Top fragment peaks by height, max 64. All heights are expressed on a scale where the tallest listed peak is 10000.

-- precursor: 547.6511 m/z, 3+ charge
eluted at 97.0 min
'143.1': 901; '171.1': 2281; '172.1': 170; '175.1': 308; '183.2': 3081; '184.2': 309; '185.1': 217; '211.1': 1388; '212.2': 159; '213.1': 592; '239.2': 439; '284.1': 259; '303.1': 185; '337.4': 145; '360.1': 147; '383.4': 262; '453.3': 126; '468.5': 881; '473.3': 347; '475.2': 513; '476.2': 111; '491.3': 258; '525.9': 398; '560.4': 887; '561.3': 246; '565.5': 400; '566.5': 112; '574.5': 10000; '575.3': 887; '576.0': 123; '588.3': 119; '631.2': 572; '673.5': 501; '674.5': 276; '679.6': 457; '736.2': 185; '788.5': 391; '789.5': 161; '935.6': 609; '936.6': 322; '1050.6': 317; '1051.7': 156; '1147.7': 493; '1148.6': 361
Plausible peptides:
1. VALPIPDFDLSGIKR | 0.99
Modifications: none | Share of listed intensity explained: 71% | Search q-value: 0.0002 | Order not shown by the fragments: V1-A2, G12-K14
Explained peaks: 574.5 -> y10^2, 171.1 -> b2, 143.1 -> a2, 560.4 -> y5, 468.5 -> y8^2, 935.6 -> y8, 631.2 -> y11^2, 673.5 -> y6, 1147.7 -> y10, 679.6 -> y12^2, 565.5 -> y10-H2O^2, 525.9 -> y9^2, 788.5 -> y7, 1148.6 -> y10 13C, 473.3 -> y4, 936.6 -> y8 13C, 1050.6 -> y9, 175.1 -> y1, 674.5 -> y6 13C, 383.4 -> y10^3, 284.1 -> b3, 491.3 -> y13^3, 561.3 -> y5 13C, 789.5 -> y7 13C, 1051.7 -> y9 13C

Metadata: The study's record names Rhizobium sp. Leaf68 and Sphingomonas sp. Leaf257. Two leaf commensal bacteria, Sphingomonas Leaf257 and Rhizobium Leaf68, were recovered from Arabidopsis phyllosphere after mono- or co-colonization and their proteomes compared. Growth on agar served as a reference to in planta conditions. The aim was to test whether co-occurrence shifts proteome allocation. Enzyme: trypsin. Fragmentation by HCD; spectra measured on Orbitrap Fusion. The fragment scans are low resolution (about ±0.5 m/z).